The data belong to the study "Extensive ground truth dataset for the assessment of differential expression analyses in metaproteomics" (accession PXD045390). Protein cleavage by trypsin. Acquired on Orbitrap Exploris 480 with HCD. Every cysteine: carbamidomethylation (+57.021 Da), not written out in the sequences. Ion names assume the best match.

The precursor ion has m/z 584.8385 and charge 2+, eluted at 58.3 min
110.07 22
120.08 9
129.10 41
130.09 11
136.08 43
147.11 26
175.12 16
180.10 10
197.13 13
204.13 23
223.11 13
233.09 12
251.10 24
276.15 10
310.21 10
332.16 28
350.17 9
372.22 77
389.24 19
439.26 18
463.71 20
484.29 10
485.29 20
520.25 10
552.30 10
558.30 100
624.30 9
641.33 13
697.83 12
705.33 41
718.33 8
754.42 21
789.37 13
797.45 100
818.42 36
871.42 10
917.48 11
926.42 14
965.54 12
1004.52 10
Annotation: 129.10 y1-H2O, 130.09 y1-NH3, 147.11 y1, 204.13 y2, 372.22 y4, 484.29 b4, 797.45 b7, 965.54 b9
Candidate sequences:
1. IRVDVVDPAGK (prob. 90%)
Precursor mass error: +1.1 ppm
Backbone bonds with an ion: 4 of 10
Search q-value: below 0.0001
Precursor neutral mass: 1167.662 Da
Apparently also in the isolation window: YSVLM[Oxidation]PNTAR (2+, m/z 584.29): 175.12 y1, 251.10 b2, 350.17 b3, 558.30 y5, 705.33 y6, 818.42 y7, 917.48 y8, 1004.52 y9